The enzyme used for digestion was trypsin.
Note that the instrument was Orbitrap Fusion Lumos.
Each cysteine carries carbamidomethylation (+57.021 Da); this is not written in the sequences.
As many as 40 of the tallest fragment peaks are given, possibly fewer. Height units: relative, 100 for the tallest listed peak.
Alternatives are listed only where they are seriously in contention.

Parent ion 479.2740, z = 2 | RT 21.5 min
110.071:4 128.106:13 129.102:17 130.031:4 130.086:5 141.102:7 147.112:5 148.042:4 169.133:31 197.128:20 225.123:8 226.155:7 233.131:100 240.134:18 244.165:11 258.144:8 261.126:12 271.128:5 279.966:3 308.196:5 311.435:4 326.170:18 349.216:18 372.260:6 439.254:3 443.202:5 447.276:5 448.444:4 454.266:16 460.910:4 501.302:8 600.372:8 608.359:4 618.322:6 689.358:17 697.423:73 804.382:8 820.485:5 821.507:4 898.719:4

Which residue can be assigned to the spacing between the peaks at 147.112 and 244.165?
Gap 97.053: proline (P), residue mass 97.053.

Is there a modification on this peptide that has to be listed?
Yes, report oxidation on M1.

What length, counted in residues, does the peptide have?
It has 8 residues.

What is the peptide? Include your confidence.
M[Oxidation]LPVEKPK (0.99)

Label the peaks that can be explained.
a2 233.131
y6 697.423
b2-CH4SO 197.128
y6^2+ 349.216
int EK-H2O 240.134
int PVE 326.170
y1-H2O 129.102
int PVEK 454.266
b2 261.126
y2 244.165
y5 600.372
int EK 258.144
y4 501.302
y2-H2O 226.155
y3 372.260
y1 147.112
parent-CH4SO^2+ 447.276
y1-NH3 130.086
int LPVE 439.254